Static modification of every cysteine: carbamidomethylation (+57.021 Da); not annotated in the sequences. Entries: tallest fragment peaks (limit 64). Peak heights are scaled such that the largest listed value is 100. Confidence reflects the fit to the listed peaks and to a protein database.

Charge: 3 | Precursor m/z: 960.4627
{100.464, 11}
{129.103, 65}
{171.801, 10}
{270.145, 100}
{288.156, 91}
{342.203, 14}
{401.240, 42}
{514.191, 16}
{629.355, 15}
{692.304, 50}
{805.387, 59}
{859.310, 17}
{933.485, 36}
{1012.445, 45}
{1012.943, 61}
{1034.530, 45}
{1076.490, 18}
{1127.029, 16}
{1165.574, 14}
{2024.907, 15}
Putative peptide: SSILLDVKPWDDETDMTKLEECVR (0.90)
Mods: only the fixed ones
Molecular formula: C123H199N31O44S2
Monoisotopic mass: 2878.3729 Da
Mass error: -2.3 ppm
Matched intensity: 82%
Order not fixed by the main ion series: S1-I3, L5-D6, P9-D15, E20-R24
Matched peaks:
270.145 b3-18
288.156 b3
1012.943 y16^2 M+1
805.387 y6
692.304 y5
1012.445 y16^2
1034.530 y8
401.240 b4
933.485 y7
1076.490 y17^2
514.191 PWDD internal
629.355 b6
342.203 LLD internal
1165.574 y9

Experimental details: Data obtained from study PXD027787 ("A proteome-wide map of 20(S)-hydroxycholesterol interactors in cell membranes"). Organism(s): Mus musculus. Conditions of this sample: strain: NIH3T3; material: cell lysate; extract: biotinylated 20(S)-hydroxycholesterol probe pulldown. Proteins were subjected to digestion with trypsin. MS2 fragmentation method: HCD.